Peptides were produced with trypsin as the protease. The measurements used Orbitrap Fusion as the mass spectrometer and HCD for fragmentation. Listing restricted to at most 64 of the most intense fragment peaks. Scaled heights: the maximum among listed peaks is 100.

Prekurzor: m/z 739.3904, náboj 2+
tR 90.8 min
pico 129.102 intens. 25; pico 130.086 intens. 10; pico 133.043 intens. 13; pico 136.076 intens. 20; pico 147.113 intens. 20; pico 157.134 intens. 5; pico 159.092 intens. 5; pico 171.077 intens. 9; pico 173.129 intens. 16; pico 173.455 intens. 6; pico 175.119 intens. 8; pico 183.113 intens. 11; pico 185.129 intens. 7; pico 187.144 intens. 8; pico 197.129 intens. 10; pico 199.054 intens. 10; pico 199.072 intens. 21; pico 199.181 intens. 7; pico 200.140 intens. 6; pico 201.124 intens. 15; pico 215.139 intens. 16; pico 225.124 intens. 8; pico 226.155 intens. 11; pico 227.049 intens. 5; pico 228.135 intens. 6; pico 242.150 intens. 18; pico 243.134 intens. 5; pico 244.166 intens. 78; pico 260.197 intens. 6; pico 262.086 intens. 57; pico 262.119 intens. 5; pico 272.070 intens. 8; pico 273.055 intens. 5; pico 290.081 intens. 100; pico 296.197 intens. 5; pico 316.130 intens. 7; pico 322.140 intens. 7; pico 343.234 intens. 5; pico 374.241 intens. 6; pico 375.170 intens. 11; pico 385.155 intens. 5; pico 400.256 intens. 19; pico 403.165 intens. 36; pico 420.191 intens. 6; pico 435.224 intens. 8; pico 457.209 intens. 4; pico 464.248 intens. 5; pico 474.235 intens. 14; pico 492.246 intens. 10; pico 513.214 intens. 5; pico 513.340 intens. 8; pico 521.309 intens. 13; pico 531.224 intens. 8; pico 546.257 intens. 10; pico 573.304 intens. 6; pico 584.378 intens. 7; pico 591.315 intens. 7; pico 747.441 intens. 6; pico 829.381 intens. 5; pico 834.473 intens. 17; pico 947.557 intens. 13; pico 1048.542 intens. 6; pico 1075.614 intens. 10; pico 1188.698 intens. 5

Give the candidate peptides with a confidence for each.
C(cam)EIQLSYAIGVPK, probability 0.99

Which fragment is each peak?
147.11 y1, 244.17 y2, 343.23 y3, 400.26 y4, 513.34 y5, 584.38 y6, 747.44 y7, 834.47 y8, 947.56 y9, 1075.61 y10, 1188.70 y11, 290.08 b2, 403.17 b3, 531.22 b4, 129.10 y1-H2O, 130.09 y1-NH3, 226.16 y2-H2O, 272.07 b2-H2O, 385.16 b3-H2O, 513.21 b4-H2O, 133.04 a1, 262.09 a2, 375.17 a3, 157.13 int. AI-CO, 173.13 int. LS-CO, 183.11 int. LS-H2O, 185.13 int. AI, 197.13 int. VP, 201.12 int. LS, 215.14 int. EI-CO, 225.12 int. EI-H2O, 242.15 int. IQ, 243.13 int. EI, 322.14 int. SYA, 435.22 int. LSYA, 492.25 int. QLSY, 136.08 imm Y

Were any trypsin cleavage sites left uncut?
No, none.